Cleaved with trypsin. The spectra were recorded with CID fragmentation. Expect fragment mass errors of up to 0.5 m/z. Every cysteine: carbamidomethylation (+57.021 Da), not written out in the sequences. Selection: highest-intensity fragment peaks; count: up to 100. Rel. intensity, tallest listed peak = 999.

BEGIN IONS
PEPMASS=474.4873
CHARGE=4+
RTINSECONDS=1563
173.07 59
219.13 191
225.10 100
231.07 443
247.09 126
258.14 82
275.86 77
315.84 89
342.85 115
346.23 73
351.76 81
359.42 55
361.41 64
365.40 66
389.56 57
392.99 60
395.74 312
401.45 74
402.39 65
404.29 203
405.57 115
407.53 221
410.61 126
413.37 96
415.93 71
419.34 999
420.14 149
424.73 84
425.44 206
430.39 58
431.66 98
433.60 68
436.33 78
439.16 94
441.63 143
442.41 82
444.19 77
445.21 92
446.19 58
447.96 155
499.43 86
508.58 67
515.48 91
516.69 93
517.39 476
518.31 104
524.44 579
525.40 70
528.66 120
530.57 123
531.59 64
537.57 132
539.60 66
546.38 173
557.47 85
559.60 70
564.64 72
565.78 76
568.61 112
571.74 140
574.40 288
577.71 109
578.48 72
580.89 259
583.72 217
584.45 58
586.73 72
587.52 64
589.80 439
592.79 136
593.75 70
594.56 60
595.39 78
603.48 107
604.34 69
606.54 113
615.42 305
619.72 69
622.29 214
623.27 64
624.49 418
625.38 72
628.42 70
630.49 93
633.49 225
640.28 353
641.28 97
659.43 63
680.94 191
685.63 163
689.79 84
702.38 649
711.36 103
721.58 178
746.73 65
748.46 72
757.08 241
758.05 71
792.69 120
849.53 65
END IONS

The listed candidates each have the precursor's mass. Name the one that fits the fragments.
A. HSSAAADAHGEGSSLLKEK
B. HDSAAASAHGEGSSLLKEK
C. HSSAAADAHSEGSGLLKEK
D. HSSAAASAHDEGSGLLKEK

Answer: A

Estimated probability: 0.99
Explained peaks:
225.10 → b2
258.14 → y2-H2O
395.74 → y11 3+
404.29 → y3
419.34 → y12 3+
424.73 → b9 2+
517.39 → y4
518.31 → y4 isotope
524.44 → y10 2+
546.38 → b12 2+
589.80 → b13 2+
592.79 → y11 2+
622.29 → b7-H2O
623.27 → b7-H2O isotope
624.49 → b14-H2O 2+
628.42 → y12 2+
630.49 → y5
633.49 → b14 2+
640.28 → b7
641.28 → b7 isotope
689.79 → b15 2+
711.36 → b8
721.58 → y14 2+
757.08 → y15 2+
792.69 → y16 2+